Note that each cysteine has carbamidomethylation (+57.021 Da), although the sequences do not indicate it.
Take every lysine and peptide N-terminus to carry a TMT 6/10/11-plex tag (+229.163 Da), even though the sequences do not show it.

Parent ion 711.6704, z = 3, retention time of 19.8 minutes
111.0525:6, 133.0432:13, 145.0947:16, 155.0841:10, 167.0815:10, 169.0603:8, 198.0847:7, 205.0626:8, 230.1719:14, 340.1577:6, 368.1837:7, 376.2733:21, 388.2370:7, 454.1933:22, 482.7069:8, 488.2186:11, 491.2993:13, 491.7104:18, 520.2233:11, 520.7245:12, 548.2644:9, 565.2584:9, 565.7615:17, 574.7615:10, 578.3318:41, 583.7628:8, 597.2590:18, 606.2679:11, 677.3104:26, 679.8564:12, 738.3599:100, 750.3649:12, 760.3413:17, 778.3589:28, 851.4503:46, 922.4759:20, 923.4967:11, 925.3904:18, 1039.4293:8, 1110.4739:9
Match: SACETM[Oxidation]GGATAICSDK (0.99)
Modifications: oxidation on M6; Formula: C79[13C]8H147N21[15N]2O32S3; Theoretical neutral mass: 2131.9954 Da; Share of listed intensity explained: 62%; Backbone bonds with an ion: 14 of 15; Neutral mass: 2131.989 Da; Peptide ends: one end was not made by the enzyme
Peak annotations:
111.0525:6 = none, 133.0432:13 = imm(C(cam)), 145.0947:16 = none, 155.0841:10 = none, 167.0815:10 = none, 169.0603:8 = none, 198.0847:7 = none, 205.0626:8 = M[Oxidation]G internal, 230.1719:14 = none, 340.1577:6 = none, 368.1837:7 = none, 376.2733:21 = y1+, 388.2370:7 = b2+, 454.1933:22 = none, 482.7069:8 = none, 488.2186:11 = none, 491.2993:13 = y2+, 491.7104:18 = none, 520.2233:11 = none, 520.7245:12 = none, 548.2644:9 = b3+, 565.2584:9 = none, 565.7615:17 = none, 574.7615:10 = none, 578.3318:41 = y3+, 583.7628:8 = none, 597.2590:18 = none, 606.2679:11 = y15+++, 677.3104:26 = b4+, 679.8564:12 = none, 738.3599:100 = y4+, 750.3649:12 = a5+, 760.3413:17 = b5-H2O+, 778.3589:28 = b5+, 851.4503:46 = y5+, 922.4759:20 = y6+, 923.4967:11 = none, 925.3904:18 = b6+, 1039.4293:8 = b8+, 1110.4739:9 = b9+

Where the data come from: Experimental condition: organism: Haematococcus pluvialis; material: extracellular vesicles from culture medium; treatment: high light (350 µmol/m2/s) and sodium acetate (45 mM) stress; extract: exosome protein extraction kit, tryptic peptides; method: TMT labelling, HPLC fractionation, LC-MS/MS. Proteins were proteolysed with trypsin.